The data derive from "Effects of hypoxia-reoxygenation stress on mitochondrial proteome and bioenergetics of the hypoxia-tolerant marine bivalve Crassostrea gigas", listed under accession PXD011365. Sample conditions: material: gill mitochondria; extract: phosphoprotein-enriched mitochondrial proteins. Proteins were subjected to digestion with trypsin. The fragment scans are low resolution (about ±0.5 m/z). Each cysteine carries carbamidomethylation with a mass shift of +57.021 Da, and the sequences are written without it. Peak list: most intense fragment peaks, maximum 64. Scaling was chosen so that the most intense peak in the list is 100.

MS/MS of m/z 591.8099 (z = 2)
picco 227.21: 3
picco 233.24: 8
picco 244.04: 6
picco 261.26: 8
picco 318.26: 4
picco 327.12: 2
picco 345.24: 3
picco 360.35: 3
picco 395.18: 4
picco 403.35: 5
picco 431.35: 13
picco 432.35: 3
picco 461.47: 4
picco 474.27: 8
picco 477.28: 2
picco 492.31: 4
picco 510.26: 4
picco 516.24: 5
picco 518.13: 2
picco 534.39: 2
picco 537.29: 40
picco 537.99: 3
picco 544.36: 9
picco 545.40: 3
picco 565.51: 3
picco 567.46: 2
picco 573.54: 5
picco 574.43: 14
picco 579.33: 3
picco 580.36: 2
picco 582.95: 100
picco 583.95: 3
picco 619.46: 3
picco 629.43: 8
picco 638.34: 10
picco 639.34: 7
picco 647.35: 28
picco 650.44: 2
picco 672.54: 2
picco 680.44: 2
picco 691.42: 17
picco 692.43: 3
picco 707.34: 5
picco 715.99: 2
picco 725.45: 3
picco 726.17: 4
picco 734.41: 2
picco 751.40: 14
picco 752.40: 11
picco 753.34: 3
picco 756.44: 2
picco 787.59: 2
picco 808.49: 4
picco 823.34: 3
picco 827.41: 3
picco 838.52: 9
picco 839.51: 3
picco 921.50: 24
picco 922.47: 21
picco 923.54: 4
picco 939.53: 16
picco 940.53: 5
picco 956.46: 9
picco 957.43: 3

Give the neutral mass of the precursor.
Computed: 1181.605 Da. Method: (m/z − 1.00728) × 2.

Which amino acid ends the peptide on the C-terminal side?
K (lysine).

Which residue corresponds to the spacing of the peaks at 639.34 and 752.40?
The match is leucine or isoleucine (L/I): gap 113.06, residue mass 113.08.

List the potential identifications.
DQTFFIAVNK
Certainty: 99%
Also possible: nothing close

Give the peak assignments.
261.26 y2; 360.35 y3; 431.35 y4; 544.36 y5; 691.42 y6; 838.52 y7; 939.53 y8; 244.04 b2; 345.24 b3; 492.31 b4; 639.34 b5; 752.40 b6; 823.34 b7; 921.50 y8-H2O; 227.21 b2-NH3; 327.12 b3-H2O; 474.27 b4-H2O; 734.41 b6-H2O; 582.95 precursor-H2O++; 432.35 y4 iso1; 545.40 y5 iso1; 692.43 y6 iso1; 753.34 b6 iso1; 839.51 y7 iso1; 940.53 y8 iso1

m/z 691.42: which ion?
The ion y6 gives the peak at m/z 691.42; it corresponds to the last 6 residues (FIAVNK), charge 1+.

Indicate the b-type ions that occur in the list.
b2, b3, b4, b5, b6 and b7.

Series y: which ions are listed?
y2, y3, y4, y5, y6, y7 and y8.